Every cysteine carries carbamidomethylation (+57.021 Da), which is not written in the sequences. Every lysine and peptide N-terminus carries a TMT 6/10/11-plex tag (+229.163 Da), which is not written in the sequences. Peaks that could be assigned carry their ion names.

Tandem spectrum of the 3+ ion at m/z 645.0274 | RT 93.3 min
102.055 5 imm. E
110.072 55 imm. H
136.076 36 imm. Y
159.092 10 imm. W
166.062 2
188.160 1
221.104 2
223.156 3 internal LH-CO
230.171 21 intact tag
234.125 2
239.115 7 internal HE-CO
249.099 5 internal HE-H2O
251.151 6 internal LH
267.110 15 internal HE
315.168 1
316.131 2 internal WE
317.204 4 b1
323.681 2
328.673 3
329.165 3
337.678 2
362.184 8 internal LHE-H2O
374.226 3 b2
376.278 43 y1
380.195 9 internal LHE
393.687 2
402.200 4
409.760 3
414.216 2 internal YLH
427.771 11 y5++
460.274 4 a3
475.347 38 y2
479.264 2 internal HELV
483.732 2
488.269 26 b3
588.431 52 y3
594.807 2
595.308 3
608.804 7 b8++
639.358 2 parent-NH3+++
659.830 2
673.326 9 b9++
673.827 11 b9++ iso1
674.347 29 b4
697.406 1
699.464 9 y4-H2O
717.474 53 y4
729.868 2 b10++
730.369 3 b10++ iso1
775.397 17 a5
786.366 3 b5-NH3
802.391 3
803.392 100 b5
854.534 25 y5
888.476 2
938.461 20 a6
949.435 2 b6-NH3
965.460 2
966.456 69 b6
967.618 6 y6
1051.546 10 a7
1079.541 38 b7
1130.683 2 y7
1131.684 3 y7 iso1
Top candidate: SGNWEYLHELVK
Estimated probability: 0.99
Theoretical neutral mass: 1932.0511 Da; Precursor mass error: +4.8 ppm; Explained intensity: 95%; From protein: tetrahydrofolate synthase (Dhaf_4360, B8FVG3); Organism: Desulfitobacterium hafniense; Order not fixed by the main ion series: none

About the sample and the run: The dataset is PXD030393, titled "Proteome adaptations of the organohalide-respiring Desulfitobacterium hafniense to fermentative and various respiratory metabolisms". The sample was sourced from Desulfitobacterium hafniense DCB-2. Recorded for this sample: strain: DCB-2; material: cells; extract: OFF-Gel peptide fraction; fraction: 05. The protein sample was treated with trypsin for digestion. Spectra from Orbitrap Fusion Lumos, fragmentation method HCD.